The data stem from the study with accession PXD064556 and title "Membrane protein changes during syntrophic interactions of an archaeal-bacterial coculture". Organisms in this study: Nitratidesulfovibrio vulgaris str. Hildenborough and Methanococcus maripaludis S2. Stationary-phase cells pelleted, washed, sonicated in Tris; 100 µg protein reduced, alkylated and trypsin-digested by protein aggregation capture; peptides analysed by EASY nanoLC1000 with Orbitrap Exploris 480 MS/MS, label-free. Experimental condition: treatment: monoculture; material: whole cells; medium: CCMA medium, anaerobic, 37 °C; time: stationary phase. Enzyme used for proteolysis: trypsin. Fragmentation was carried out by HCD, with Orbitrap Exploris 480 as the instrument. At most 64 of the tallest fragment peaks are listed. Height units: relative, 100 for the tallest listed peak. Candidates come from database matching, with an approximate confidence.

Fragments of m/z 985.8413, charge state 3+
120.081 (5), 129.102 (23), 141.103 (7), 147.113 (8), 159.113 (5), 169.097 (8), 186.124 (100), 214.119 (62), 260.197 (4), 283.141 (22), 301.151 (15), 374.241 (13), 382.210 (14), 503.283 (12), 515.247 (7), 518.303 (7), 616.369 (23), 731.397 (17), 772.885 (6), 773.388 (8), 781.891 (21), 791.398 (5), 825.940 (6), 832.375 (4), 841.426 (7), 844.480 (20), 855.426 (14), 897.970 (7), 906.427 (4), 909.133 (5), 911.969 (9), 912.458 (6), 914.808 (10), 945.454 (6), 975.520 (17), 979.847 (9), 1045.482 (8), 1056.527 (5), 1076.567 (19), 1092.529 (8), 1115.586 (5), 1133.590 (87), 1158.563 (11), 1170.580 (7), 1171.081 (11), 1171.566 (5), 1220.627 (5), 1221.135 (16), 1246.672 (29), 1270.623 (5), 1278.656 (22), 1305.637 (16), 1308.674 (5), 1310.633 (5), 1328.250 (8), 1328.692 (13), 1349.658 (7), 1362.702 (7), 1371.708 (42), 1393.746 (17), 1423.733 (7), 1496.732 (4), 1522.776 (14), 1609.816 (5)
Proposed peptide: NVSVDGTEKDLFKEFIGTMIDIENLK
Confidence: 0.99
PTMs: none
Chemical formula: C131H211N31O44S
Share of listed intensity explained: 84%
Backbone bonds with an ion: 20 of 25
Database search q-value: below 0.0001
Source protein: A-type ATP synthase subunit C (atpC, Q6LYE9)
Protein's organism: Methanococcus maripaludis
Order taken from the database: N1-V2, G6-D10
Annotation:
120.081 5 imm F
129.102 23 y1-H2O
141.103 7 ?
147.113 8 y1
159.113 5 ?
169.097 8 ?
186.124 100 a2
214.119 62 b2
260.197 4 y2
283.141 22 b3-H2O
301.151 15 b3
374.241 13 y3
382.210 14 b4-H2O
503.283 12 y4
515.247 7 b5
518.303 7 ?
616.369 23 y5
731.397 17 y6
772.885 6 b14-H2O(2+)
773.388 8 b14-H2O(2+)+i
781.891 21 b14(2+)
791.398 5 ?
825.940 6 y14(2+)
832.375 4 ?
841.426 7 ?
844.480 20 y7
855.426 14 b15(2+)
897.970 7 ?
906.427 4 ?
909.133 5 ?
911.969 9 b16(2+)
912.458 6 ?
914.808 10 y24(3+)
945.454 6 ?
975.520 17 y8
979.847 9 parent-H2O(3+)
1045.482 8 b10
1056.527 5 b19(2+)
1076.567 19 y9
1092.529 8 ?
1115.586 5 y10-H2O
1133.590 87 y10
1158.563 11 b11
1170.580 7 b21(2+)
1171.081 11 b21(2+)+i
1171.566 5 ?
1220.627 5 ?
1221.135 16 y21(2+)
1246.672 29 y11
1270.623 5 ?
1278.656 22 y22(2+)
1305.637 16 b12
1308.674 5 ?
1310.633 5 ?
1328.250 8 ?
1328.692 13 ?
1349.658 7 ?
1362.702 7 y24-H2O(2+)
1371.708 42 y24(2+)
1393.746 17 y12
1423.733 7 ?
1496.732 4 ?
1522.776 14 y13
1609.816 5 ?